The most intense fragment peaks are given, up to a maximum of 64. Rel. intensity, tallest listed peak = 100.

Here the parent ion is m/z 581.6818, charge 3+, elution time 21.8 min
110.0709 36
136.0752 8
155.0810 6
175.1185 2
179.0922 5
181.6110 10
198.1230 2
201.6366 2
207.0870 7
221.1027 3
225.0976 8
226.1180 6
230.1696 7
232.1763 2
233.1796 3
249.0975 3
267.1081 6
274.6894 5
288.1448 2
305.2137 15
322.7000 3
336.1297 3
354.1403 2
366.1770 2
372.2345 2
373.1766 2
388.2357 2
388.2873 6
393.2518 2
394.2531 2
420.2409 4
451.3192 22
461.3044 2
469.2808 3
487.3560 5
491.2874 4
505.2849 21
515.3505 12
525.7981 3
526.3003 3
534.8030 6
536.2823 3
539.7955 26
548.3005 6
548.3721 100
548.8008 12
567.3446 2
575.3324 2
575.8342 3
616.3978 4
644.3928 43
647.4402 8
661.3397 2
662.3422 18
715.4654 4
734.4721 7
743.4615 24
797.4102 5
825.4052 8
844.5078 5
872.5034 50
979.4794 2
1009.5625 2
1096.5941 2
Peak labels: 451.3192 is y1 +K(+304.21), 548.3721 is y2 +P, 274.6894 is y2²⁺, 647.4402 is y3 +V, 734.4721 is y4 +S, 515.3505 is b2 +(+304.21)-PI, 644.3928 is b3 +E, 743.4615 is b4 +V, 872.5034 is b5 +E, 1009.5625 is b6 +H, 505.2849 is b6²⁺, 1096.5941 is b7 +S, 548.8008 is b7²⁺, 539.7955 is b7-H2O²⁺, 487.3560 is a2, 616.3978 is a3, 715.4654 is a4, 844.5078 is a5, 207.0870 is int(HS-H2O), 225.0976 is int(HS), 249.0975 is int(EH-H2O), 267.1081 is int(EH), 336.1297 is int(EHS-H2O), 354.1403 is int(EHS), 366.1770 is int(VEH), 110.0709 is imm H, 305.2137 is intact tag
Best candidate: (+304.21)-PIEVEHSVPK(+304.21) (high, 99%)
Calculated mass: 1742.0224 Da; Mass error: +0.7 ppm; Intensity explained: 74%; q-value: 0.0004

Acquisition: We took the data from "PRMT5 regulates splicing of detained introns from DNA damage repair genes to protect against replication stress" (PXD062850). In terms of species, the sample is from Homo sapiens. The sample: material: Merkel cell carcinoma cells. The sample was digested using trypsin. Fragment spectra were generated by HCD and measured on Orbitrap Eclipse.